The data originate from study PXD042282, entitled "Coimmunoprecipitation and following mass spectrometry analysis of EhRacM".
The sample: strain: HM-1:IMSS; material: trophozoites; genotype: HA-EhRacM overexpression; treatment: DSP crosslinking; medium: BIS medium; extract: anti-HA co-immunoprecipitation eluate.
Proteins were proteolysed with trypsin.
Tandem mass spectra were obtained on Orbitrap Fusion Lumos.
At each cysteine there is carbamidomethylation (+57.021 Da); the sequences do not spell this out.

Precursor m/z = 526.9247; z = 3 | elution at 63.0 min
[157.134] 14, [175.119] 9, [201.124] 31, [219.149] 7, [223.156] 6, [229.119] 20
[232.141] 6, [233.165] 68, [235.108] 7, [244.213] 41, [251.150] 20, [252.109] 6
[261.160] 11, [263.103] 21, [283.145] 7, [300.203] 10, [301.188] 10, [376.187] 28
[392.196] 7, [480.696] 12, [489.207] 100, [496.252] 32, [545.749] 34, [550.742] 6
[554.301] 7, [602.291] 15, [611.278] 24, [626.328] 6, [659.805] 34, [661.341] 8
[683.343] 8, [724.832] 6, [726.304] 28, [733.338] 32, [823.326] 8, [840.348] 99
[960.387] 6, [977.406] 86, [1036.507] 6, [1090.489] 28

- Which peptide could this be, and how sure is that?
  1. IFDILHNDDTYGR: 0.99

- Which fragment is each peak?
  175.12 y1, 201.12 internal-DI-CO, 223.16 internal-LH-CO, 229.12 internal-DI, 232.14 y2, 233.17 a2, 235.11 internal-FD-CO, 251.15 internal-LH, 252.11 internal-HN, 261.16 b2, 263.10 internal-FD, 376.19 b3, 480.70 y8-NH3 2+, 489.21 y8 2+, 496.25 y4, 545.75 y9 2+, 602.29 y10 2+, 611.28 y5, 659.81 y11 2+, 724.83 y12-NH3 2+, 726.30 y6, 733.34 y12 2+, 823.33 y7-NH3, 840.35 y7, 960.39 y8-NH3, 977.41 y8, 1090.49 y9

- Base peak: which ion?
  The peak at m/z 489.207 is assigned to y8 2+, which represents the last 8 residues (HNDDTYGR), charge 2+.

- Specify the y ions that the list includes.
  y1, y2, y4, y5, y6, y7, y8, y9, y10, y11 and y12.

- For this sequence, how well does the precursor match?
  Theory gives m/z 526.9231; the error is then +3.1 ppm.

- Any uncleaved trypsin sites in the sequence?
  No missed sites.